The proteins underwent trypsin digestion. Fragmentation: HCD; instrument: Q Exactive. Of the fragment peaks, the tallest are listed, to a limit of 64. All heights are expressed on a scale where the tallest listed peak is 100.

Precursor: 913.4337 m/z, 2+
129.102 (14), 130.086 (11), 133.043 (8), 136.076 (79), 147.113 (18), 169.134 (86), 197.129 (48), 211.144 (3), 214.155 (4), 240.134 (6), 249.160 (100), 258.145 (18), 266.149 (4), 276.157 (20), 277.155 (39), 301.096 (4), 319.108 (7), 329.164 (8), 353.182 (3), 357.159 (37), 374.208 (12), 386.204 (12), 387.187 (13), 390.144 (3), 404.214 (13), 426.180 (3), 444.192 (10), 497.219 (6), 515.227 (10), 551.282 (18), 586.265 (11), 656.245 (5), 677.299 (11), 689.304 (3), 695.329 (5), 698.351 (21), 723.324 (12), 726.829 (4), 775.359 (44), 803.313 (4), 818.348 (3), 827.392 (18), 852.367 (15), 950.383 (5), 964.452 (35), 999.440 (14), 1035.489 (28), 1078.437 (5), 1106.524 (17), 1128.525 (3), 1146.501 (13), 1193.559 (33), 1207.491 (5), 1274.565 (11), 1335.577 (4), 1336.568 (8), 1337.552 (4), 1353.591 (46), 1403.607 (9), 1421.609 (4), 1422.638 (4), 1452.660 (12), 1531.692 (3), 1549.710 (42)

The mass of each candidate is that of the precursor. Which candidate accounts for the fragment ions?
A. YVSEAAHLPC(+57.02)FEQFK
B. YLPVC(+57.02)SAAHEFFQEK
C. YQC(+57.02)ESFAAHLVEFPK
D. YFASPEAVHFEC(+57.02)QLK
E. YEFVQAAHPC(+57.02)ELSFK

B = YLPVC(+57.02)SAAHEFFQEK.

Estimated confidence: 99%
Peak labels: 147.113 is y1; 276.157 is y2; 404.214 is y3; 551.282 is y4; 698.351 is y5; 827.392 is y6; 964.452 is y7; 1035.489 is y8; 1106.524 is y9; 1193.559 is y10; 1353.591 is y11; 677.299 is y11++; 1452.660 is y12; 726.829 is y12++; 1549.710 is y13; 775.359 is y13++; 277.155 is b2; 374.208 is b3; 129.102 is y1-H2O; 130.086 is y1-NH3; 258.145 is y2-H2O; 386.204 is y3-H2O; 387.187 is y3-NH3; 1335.577 is y11-H2O; 1336.568 is y11-NH3; 1531.692 is y13-H2O; 249.160 is a2; 169.134 is int PV-CO; 197.129 is int PV; 211.144 is int LP; 301.096 is int C(+57.02)SA-H2O; 319.108 is int C(+57.02)SA; 357.159 is int PVC(+57.02); 390.144 is int C(+57.02)SAA; 444.192 is int PVC(+57.02)S; 515.227 is int PVC(+57.02)SA; 586.265 is int PVC(+57.02)SAA; 133.043 is Imm-C(cam); 136.076 is Imm-Y